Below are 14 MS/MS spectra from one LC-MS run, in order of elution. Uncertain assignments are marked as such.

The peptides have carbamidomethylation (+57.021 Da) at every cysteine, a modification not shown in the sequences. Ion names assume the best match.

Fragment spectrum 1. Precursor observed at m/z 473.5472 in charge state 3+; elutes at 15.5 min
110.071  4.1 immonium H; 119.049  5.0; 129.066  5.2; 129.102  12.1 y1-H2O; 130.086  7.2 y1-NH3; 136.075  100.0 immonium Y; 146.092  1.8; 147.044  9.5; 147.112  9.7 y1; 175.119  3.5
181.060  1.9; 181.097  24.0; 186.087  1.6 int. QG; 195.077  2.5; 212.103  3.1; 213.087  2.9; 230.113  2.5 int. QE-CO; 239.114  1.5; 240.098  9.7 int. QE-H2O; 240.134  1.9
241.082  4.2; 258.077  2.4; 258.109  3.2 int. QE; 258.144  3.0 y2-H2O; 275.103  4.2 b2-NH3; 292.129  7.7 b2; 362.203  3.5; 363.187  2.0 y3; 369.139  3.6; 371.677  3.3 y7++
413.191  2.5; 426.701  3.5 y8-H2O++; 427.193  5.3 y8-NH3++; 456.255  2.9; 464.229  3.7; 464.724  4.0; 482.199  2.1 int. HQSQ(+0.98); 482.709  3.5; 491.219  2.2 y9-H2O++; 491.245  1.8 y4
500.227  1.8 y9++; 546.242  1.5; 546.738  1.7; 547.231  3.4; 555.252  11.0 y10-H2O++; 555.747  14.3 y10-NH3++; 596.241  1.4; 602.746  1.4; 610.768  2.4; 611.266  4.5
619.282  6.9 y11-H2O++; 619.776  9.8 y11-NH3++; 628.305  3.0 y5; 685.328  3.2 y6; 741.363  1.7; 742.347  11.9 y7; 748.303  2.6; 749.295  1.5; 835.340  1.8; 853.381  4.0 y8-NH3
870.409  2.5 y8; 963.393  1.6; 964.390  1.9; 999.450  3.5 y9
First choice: YQQEQGGHQSQ(+0.98)K
Assignment confidence: uncertain
Other possibilities: YQQEQGGHQ(+0.98)SQK [uncertain]
Precursor neutral mass: 1417.620 Da

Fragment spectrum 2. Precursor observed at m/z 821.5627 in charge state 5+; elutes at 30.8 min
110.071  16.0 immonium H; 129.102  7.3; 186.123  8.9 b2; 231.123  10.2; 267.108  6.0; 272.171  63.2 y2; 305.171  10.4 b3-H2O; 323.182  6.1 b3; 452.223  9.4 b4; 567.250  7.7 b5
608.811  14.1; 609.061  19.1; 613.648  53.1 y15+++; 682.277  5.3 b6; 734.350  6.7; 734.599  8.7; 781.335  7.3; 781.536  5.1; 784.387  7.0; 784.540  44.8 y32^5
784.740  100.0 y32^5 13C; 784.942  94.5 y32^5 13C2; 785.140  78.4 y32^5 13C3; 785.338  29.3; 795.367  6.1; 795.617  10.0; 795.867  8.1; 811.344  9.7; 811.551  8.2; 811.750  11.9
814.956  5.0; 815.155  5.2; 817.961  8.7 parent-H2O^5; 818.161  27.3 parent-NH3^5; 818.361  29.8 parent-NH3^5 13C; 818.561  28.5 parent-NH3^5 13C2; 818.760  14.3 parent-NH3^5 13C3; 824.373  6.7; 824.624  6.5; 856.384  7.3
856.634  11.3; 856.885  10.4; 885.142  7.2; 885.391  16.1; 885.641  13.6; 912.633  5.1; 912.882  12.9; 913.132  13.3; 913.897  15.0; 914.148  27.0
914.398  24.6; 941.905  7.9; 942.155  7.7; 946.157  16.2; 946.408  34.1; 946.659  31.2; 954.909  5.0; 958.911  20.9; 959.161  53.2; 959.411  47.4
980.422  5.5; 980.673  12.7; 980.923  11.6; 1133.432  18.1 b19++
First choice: GKHEDDEDEDEEEDQPRPDHPPQRPSRPEQQEPR
Assignment confidence: uncertain
Precursor neutral mass: 4102.777 Da

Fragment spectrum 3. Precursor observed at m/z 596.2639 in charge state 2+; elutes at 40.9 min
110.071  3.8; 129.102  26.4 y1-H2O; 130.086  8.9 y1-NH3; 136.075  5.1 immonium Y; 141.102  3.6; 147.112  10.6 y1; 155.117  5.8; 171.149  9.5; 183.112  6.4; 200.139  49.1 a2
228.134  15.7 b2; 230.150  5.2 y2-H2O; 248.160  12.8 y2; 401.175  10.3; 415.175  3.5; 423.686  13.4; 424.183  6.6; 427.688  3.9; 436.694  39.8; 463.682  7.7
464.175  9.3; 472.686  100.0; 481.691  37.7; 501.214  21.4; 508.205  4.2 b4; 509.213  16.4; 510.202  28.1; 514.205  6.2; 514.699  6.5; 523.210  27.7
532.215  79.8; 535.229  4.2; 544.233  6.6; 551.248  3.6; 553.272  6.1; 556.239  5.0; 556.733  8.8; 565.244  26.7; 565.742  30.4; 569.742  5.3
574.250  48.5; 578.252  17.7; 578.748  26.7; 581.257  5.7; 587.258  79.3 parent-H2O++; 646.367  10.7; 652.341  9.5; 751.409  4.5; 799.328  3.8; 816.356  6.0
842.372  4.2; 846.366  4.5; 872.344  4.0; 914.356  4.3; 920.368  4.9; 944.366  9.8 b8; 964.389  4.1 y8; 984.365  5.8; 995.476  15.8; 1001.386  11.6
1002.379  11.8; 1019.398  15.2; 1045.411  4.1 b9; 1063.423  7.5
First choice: NILEASYDTK with a calcium ion in place of two protons (+37.947 Da) (unlocalised)
Assignment confidence: outside chance
Precursor neutral mass: 1190.513 Da

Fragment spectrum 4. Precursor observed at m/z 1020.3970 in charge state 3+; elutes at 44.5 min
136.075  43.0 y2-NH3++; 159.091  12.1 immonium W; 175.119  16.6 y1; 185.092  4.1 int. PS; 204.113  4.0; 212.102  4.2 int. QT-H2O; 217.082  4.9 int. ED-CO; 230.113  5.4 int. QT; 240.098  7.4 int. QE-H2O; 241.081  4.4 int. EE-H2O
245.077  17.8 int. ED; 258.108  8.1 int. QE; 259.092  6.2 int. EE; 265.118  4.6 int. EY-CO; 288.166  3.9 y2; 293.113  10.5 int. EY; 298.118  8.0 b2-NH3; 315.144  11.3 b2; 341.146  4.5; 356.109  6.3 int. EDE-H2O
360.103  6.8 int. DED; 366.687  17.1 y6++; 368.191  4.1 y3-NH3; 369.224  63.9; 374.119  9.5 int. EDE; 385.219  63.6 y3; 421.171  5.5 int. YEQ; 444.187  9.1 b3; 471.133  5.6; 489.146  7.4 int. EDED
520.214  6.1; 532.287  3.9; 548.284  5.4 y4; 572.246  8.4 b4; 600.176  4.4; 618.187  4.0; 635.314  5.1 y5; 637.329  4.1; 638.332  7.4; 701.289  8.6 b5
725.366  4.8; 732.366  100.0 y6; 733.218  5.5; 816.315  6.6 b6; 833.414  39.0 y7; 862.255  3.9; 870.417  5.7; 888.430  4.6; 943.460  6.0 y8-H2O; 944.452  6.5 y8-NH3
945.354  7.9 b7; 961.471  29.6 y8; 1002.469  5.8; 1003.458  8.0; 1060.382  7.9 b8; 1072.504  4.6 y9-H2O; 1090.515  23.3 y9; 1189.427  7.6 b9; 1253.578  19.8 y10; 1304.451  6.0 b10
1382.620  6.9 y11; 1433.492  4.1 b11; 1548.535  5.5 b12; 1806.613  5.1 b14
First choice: WQEQEDEDEDEDEEYEQTPSYPP(+15.99)R
Assignment confidence: uncertain
Other possibilities: WQEQEDEDEDEDEEYEQTPSYP(+15.99)PR [outside chance]
Precursor neutral mass: 3058.169 Da

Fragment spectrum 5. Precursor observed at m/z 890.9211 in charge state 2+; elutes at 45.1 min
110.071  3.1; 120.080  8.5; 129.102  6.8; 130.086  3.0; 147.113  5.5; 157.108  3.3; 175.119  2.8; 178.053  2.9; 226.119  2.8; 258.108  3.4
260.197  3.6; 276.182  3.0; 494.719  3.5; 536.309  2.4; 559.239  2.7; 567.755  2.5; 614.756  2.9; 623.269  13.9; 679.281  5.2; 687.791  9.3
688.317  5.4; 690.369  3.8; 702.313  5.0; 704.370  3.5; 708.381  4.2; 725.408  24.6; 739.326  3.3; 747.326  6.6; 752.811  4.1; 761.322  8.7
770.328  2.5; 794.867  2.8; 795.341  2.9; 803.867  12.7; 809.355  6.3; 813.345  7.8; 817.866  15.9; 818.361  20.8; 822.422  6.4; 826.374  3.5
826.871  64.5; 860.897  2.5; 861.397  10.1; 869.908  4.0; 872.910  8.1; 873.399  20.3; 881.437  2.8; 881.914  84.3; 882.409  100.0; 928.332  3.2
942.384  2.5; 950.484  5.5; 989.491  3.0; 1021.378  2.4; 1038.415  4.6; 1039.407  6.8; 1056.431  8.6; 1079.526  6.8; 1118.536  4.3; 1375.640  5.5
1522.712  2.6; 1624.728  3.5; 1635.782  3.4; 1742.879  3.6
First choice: none found
Precursor neutral mass: 1779.828 Da

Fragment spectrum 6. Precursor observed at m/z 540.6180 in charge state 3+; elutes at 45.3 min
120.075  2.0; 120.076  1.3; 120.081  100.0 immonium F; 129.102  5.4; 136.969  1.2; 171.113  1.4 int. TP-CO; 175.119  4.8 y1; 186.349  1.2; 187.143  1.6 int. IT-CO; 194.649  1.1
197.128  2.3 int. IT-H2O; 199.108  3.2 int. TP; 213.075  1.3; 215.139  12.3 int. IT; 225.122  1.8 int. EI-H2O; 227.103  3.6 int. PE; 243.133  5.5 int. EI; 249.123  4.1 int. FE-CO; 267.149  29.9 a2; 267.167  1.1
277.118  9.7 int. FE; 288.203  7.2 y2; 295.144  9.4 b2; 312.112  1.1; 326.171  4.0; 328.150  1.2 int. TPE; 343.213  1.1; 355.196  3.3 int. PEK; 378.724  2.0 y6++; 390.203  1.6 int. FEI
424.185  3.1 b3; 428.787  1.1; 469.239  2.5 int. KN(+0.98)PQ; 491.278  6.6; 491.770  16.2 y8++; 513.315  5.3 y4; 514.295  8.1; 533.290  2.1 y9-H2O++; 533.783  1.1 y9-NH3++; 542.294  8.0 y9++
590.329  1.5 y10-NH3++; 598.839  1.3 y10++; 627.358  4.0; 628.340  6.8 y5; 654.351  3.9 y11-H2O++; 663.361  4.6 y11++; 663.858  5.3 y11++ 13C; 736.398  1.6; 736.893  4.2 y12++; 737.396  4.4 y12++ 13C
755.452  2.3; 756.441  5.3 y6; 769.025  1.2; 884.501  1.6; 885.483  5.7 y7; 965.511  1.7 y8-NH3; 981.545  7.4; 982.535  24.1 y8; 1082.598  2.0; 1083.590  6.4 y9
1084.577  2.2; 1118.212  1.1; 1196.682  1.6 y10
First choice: FFEITPEKN(+0.98)PQLR
Assignment confidence: favoured
Other possibilities: FFEITPEKNPQ(+0.98)LR [outside chance]
Precursor neutral mass: 1618.832 Da

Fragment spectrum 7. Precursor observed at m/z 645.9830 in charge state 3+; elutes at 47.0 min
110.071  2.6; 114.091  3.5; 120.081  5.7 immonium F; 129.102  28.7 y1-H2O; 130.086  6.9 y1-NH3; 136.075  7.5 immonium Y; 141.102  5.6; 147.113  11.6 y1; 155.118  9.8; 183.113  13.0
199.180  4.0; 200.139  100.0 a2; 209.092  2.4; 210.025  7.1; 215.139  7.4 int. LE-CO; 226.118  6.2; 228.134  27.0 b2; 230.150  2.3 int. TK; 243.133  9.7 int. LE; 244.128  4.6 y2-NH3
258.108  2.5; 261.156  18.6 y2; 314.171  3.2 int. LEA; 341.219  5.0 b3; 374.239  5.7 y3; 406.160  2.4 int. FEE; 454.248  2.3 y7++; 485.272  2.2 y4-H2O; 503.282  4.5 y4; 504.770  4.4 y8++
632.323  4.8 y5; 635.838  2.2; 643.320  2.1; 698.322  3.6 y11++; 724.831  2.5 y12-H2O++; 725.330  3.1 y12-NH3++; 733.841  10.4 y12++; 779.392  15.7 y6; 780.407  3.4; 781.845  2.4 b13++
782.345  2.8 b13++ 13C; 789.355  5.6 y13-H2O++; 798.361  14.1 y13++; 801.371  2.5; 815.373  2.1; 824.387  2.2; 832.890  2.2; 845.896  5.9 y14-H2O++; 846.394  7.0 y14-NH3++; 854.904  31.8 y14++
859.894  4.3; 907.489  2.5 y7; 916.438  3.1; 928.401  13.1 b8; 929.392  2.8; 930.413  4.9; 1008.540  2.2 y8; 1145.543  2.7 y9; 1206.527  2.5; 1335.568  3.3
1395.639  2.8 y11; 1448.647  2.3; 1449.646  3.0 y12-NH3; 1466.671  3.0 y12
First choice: NILEASYDTKFEEINK + a sodium ion in place of a proton (+21.982 Da) (site open)
Assignment confidence: probable
Precursor neutral mass: 1934.927 Da

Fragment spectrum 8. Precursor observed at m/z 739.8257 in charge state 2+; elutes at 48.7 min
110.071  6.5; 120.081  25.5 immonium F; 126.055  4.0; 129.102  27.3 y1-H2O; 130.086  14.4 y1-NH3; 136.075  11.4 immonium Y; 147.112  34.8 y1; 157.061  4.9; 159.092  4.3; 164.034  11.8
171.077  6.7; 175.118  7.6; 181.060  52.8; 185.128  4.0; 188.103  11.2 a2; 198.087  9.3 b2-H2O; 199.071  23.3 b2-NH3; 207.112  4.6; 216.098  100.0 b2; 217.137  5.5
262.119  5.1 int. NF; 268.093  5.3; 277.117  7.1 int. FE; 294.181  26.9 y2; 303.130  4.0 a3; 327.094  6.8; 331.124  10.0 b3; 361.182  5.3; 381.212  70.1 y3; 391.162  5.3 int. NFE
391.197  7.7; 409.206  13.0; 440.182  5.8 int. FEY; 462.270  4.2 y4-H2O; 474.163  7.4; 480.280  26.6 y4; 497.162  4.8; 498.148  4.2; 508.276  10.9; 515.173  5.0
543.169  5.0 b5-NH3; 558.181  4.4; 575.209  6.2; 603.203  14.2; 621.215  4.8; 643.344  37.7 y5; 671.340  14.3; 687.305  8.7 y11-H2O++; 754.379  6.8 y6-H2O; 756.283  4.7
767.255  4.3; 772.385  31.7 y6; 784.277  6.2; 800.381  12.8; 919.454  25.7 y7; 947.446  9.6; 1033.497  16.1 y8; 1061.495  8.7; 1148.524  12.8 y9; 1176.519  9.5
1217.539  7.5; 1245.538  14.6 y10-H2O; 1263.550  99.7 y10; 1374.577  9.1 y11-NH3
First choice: SQS(+27.99)DNFEYVSFK
Assignment confidence: probable
Mods: formylation on S3; Cleavages seen: 10 of 11; Precursor neutral mass: 1477.637 Da

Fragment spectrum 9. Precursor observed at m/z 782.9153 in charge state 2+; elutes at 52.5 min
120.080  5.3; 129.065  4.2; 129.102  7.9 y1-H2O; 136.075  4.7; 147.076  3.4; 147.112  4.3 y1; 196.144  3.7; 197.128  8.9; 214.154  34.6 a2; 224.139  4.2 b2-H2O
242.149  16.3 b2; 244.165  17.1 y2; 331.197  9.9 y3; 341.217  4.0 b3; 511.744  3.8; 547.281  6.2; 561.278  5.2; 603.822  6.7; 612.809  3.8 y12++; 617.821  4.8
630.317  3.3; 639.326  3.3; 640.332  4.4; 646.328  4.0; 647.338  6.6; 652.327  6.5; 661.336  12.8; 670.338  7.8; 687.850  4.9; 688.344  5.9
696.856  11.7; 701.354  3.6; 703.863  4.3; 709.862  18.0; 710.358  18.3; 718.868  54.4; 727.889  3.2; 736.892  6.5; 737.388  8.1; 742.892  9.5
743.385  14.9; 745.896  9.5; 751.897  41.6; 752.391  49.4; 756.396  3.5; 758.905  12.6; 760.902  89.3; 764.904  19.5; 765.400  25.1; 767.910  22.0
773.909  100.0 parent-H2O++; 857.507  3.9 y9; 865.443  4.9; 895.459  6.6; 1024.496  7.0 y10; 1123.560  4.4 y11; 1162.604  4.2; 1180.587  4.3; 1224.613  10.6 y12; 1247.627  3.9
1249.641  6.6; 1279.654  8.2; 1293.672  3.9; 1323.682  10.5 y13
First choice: QIVTVEGGLSVISPK + a calcium ion in place of two protons (+37.947 Da) (site open)
Assignment confidence: favoured
Precursor neutral mass: 1563.816 Da

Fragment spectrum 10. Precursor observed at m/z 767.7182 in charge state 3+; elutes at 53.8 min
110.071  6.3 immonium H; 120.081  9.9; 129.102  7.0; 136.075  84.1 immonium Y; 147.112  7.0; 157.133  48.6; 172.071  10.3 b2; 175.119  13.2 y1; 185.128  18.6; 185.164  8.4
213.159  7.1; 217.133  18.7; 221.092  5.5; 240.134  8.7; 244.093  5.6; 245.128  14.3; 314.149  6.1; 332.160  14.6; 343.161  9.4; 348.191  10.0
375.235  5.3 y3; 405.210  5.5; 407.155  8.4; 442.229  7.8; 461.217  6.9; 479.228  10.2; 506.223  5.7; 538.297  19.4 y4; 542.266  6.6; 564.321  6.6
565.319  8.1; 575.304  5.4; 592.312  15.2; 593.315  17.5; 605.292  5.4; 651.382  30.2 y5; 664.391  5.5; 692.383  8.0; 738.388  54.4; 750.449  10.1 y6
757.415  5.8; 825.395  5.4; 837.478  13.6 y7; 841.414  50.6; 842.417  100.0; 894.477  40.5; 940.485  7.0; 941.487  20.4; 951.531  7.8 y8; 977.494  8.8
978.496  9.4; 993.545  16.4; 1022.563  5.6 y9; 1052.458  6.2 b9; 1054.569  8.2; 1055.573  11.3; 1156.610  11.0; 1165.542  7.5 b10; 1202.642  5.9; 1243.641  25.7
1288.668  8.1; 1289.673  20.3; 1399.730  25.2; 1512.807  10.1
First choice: NGIYSPHWN(-17.03)LNANSVIYVTR
Assignment confidence: uncertain
Other possibilities: NGIYSPHWNLN(-17.03)ANSVIYVTR [outside chance]; N(-17.03)GIYSPHWNLNANSVIYVTR [outside chance]
Precursor neutral mass: 2300.133 Da

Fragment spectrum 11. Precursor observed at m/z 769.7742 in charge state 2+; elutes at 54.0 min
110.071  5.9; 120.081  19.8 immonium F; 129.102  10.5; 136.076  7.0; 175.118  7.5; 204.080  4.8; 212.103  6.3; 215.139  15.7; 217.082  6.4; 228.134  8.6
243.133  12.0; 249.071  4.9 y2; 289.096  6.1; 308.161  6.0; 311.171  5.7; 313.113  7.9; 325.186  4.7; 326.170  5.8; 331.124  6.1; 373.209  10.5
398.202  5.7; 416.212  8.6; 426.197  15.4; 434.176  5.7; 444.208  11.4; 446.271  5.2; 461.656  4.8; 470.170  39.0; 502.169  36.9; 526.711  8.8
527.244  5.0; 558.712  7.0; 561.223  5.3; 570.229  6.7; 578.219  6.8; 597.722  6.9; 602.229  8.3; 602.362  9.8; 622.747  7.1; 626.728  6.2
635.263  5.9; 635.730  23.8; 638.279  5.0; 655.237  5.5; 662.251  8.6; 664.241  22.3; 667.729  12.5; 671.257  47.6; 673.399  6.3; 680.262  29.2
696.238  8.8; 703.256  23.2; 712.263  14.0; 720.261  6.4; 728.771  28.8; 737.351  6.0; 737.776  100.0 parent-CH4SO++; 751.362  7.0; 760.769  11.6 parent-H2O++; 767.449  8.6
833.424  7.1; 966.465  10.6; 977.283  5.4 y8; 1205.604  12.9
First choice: FGPM(+15.99)IQCDLSSDD plus a calcium ion in place of two protons (+37.947 Da), site not determined
Assignment confidence: outside chance
Precursor neutral mass: 1537.534 Da

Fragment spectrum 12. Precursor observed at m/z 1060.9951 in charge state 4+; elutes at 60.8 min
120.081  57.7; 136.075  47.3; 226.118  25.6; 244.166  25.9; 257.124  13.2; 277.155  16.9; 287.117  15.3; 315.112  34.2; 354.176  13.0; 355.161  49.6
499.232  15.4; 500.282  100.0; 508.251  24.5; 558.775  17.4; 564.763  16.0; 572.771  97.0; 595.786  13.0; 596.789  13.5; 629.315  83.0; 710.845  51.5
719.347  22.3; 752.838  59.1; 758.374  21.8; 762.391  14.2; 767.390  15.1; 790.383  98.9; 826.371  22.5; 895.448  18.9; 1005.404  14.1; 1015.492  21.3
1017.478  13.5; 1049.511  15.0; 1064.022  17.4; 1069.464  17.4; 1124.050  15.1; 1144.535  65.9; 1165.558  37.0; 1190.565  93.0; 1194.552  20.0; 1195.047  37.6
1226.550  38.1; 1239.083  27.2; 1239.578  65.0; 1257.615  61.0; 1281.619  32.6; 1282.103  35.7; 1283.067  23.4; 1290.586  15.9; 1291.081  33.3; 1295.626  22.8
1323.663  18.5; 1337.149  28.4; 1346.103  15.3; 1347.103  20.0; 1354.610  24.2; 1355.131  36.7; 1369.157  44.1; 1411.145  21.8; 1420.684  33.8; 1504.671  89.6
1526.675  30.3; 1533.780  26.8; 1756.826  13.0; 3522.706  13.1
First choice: unknown
Precursor neutral mass: 4239.951 Da

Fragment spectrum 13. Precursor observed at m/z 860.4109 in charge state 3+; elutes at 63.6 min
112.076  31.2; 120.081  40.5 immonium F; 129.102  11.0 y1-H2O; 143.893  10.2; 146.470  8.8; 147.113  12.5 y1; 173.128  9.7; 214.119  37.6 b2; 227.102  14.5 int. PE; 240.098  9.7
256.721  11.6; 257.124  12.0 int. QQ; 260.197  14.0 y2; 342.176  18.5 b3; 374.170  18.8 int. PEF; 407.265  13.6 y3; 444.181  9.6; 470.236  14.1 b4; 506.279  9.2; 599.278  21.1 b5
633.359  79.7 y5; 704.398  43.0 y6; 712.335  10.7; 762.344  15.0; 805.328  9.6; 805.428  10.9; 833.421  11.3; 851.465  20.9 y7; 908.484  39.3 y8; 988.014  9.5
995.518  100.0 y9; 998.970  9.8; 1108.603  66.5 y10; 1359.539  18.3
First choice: GK(+27.99)QQEEENEGSNILSGFAPEFLK
Assignment confidence: probable
Mods: formylation on K2; Cleavages seen: 13 of 22; Precursor neutral mass: 2578.211 Da

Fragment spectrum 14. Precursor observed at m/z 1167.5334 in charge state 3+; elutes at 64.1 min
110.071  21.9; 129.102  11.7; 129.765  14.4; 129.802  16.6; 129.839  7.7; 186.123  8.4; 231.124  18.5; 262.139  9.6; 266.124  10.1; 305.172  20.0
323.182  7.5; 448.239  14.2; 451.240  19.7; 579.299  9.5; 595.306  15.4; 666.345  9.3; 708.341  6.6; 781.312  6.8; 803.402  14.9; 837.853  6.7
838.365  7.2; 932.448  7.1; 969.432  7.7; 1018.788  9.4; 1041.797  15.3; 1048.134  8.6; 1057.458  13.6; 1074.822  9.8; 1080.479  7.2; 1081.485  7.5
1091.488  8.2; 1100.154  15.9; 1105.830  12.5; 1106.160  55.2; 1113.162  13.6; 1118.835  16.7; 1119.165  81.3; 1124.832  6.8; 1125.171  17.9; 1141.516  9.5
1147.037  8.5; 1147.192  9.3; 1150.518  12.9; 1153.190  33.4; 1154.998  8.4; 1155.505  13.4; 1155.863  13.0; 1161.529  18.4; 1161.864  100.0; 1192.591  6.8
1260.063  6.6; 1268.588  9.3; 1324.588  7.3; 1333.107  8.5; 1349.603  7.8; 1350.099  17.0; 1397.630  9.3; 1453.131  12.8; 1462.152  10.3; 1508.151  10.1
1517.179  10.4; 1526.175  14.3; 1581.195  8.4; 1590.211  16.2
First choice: none found
Precursor neutral mass: 3499.578 Da

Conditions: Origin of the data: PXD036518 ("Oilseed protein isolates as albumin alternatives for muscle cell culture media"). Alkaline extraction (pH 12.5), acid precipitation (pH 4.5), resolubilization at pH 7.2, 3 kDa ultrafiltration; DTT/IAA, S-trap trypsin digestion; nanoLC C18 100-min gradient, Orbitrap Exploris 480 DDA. Recorded for this sample: organism: Glycine max; material: soybean protein isolate; extract: alkaline extraction, acid precipitation, soluble at pH 7.2, ultrafiltration 3 kDa. The proteins underwent trypsin digestion. Data were collected with HCD fragmentation on Orbitrap Exploris 480.